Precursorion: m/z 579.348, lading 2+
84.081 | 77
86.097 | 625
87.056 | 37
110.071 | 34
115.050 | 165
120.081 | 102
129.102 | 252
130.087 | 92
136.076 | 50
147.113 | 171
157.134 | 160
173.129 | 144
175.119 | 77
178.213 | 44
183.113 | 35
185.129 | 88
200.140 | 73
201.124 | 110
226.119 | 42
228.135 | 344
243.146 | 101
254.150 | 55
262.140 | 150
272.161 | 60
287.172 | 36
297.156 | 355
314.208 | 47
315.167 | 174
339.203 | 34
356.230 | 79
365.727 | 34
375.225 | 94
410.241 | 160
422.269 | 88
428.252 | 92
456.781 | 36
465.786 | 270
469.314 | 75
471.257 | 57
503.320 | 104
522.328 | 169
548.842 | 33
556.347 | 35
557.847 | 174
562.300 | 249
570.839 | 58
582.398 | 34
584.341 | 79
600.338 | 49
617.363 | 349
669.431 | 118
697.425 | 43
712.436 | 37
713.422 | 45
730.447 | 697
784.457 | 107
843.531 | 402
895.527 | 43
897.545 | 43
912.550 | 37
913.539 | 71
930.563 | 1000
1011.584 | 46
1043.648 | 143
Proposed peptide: KN(deam)LAIKN(deam)NIK
Confidence: moderate, 70%
Not ruled out: KN(deam)LAIKNN(deam)IK (very low, 20%)
Positional isomers that this scan does not fully resolve.
Neutral mass: 1156.681 Da
Labelled peaks (first sequence):
147.113 y1+
617.363 y5+
730.447 y6+
365.727 y6++
428.252 b4+
669.431 b6+
784.457 b7+
1011.584 b9+
129.102 y1-H2O+
130.087 y1-NH3+
356.230 y3-H2O+
471.257 y4-H2O+
600.338 y5-NH3+
713.422 y6-NH3+
897.545 y8-NH3+
226.119 b2-H2O+
339.203 b3-H2O+
410.241 b4-H2O+
570.839 parent-NH3++
84.081 Imm-K-NH3
86.097 Imm-L/I
87.056 Imm-N

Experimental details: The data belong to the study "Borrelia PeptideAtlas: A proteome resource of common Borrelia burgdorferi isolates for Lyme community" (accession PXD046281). Sample from Borreliella burgdorferi. Sample conditions: run type: fraction series; strain: B31-5A4; extract: total proteome, high pH reversed-phase fractionation; fraction: fraction 12.